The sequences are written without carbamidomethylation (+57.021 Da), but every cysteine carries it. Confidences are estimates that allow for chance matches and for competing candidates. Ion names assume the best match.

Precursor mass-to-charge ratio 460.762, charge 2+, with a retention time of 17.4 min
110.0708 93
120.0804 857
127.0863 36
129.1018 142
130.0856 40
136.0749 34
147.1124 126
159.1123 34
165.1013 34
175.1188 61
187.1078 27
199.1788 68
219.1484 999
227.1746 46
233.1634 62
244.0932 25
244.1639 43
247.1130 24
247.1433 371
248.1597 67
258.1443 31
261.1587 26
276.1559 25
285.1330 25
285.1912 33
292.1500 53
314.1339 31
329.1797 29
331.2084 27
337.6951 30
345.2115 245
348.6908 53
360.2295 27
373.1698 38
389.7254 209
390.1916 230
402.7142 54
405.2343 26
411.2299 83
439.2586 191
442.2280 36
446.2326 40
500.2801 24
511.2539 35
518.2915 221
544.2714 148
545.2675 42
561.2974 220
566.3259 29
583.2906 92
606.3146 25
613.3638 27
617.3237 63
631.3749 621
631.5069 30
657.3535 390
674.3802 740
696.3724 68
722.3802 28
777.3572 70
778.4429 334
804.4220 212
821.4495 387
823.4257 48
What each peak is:
y1 147.1124
y2 276.1559
y3 390.1916
y4 561.2974
y5 674.3802
y5++ 337.6951
y6 821.4495
y6++ 411.2299
b2 247.1433
b3 360.2295
y1-H2O 129.1018
y1-NH3 130.0856
y2-H2O 258.1443
y3-NH3 373.1698
y4-NH3 544.2714
y5-NH3 657.3535
y5-NH3++ 329.1797
y6-NH3 804.4220
y6-NH3++ 402.7142
a2 219.1484
int. FL-CO 233.1634
int. NE 244.0932
int. FL 261.1587
int. LK[Carbamyl] 285.1912
F immonium 120.0804
Interpretation: VFLK[Carbamyl]NEK [90%]
Modifications: carbamylation on K4; Chemical formula: C42H69N11O12; Calculated monoisotopic mass: 919.5127 Da; Intensity explained: 62%; Cleavages seen: 6 of 6; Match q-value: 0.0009; Organism: Homo sapiens; Residues the ladder does not order: none

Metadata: The analysed material came from Homo sapiens. Conditions of this sample: material: colon biopsy tissue; clinical group: severe ulcerative colitis; treatment: none (no infliximab history). Digest: trypsin. Instrument = Orbitrap Exploris 480; fragmentation = HCD.